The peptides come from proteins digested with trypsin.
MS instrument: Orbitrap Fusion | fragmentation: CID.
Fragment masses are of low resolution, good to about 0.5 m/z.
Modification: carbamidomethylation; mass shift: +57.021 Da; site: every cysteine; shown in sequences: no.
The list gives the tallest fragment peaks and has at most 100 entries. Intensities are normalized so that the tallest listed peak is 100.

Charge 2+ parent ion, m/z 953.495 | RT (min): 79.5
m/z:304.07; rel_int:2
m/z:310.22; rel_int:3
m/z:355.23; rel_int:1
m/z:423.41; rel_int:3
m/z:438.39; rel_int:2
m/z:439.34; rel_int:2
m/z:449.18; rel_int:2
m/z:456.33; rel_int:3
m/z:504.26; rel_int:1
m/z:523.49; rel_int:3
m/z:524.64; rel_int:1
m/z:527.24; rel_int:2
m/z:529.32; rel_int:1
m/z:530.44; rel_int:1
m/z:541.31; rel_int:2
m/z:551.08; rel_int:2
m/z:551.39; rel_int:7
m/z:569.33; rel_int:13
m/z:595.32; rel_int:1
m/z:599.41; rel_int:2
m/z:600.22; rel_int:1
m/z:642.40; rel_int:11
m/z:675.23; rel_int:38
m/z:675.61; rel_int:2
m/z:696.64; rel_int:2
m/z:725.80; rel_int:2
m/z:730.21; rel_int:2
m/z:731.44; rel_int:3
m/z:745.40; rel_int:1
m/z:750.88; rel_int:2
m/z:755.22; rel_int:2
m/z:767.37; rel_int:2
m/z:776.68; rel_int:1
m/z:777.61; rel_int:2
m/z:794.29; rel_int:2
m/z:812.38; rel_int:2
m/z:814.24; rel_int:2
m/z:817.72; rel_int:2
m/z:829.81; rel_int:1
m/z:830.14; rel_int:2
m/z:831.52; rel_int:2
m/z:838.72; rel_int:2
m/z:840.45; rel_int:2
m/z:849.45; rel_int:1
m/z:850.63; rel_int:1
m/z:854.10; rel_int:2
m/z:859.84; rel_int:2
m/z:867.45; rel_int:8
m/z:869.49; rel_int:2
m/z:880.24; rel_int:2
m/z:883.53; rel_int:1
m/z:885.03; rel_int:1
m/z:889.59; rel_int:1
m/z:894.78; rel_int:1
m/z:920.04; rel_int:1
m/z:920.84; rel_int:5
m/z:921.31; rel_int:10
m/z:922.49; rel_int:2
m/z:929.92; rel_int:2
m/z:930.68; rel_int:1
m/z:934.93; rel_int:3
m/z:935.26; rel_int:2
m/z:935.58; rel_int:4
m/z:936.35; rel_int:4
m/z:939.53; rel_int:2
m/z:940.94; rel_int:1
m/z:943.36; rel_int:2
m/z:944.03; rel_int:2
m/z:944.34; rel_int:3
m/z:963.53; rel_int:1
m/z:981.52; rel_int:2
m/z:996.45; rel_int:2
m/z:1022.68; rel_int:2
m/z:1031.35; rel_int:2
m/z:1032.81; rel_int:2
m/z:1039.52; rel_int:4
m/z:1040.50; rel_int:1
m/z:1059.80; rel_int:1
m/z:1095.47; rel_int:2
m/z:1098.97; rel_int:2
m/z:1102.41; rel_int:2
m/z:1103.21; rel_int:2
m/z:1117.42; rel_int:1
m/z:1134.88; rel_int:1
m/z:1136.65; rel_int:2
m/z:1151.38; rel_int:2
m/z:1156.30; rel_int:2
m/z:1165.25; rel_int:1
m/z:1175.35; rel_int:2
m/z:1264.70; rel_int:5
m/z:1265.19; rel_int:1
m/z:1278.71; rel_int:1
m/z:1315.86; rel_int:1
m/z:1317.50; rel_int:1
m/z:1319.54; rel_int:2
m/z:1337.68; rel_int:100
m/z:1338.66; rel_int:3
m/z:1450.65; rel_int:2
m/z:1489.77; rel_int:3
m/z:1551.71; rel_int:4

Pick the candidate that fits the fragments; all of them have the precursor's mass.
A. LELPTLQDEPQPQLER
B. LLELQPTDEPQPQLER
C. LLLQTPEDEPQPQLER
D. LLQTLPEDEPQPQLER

D = LLQTLPEDEPQPQLER. Matched b and y ions by option: 8 for A, 9 for B, 11 for C and 17 for D.

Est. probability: 99%
Labelled peaks: [(304.07, "y2"), (438.39, "b4-H2O"), (456.33, "b4"), (541.31, "a5"), (551.39, "b5-H2O"), (569.33, "b5"), (642.40, "y5"), (867.45, "y7"), (996.45, "y8"), (1039.52, "b9"), (1040.50, "b9+i"), (1136.65, "b10"), (1264.70, "b11"), (1319.54, "y11-H2O"), (1337.68, "y11"), (1338.66, "y11+i"), (1450.65, "y12"), (1489.77, "b13"), (1551.71, "y13")]